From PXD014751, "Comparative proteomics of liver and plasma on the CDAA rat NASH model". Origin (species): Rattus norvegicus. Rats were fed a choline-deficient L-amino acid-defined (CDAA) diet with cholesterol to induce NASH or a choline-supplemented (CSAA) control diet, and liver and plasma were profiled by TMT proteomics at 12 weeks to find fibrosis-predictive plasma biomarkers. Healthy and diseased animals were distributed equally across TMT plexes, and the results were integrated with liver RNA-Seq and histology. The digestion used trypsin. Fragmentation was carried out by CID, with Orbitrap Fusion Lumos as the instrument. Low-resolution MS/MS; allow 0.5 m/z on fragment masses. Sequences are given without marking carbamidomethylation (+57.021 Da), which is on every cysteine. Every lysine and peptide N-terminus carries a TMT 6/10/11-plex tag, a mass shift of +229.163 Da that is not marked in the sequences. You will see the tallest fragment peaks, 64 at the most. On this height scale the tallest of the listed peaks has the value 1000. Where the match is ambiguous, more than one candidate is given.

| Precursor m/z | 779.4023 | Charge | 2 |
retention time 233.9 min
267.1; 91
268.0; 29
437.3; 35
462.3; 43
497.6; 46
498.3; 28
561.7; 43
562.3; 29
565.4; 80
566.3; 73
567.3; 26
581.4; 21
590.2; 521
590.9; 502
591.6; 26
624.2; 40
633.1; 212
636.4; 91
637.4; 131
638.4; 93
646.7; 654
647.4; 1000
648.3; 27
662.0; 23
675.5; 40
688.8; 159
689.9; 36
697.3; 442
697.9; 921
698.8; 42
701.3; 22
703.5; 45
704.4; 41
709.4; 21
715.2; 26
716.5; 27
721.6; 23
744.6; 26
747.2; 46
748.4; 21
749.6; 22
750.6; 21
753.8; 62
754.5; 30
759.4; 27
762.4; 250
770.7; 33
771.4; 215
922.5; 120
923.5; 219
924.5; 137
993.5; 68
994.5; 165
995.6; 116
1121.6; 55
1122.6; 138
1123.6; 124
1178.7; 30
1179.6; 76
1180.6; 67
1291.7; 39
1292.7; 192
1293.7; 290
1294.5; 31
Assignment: SFEDTIAQGITF - 0.85
Calculated mass: 1556.7925 Da
Mass error: -1.6 ppm
Cleavages seen: 5 of 11
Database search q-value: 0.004
Cleavage: one end was not made by the enzyme
Order taken from the database: S1-I6, T11-F12
Peak assignments: [(267.1, "y2"), (437.3, "y4"), (636.4, "y6"), (771.4, "p-NH3++"), (922.5, "b6"), (993.5, "b7"), (1121.6, "b8"), (1178.7, "b9"), (1291.7, "b10")]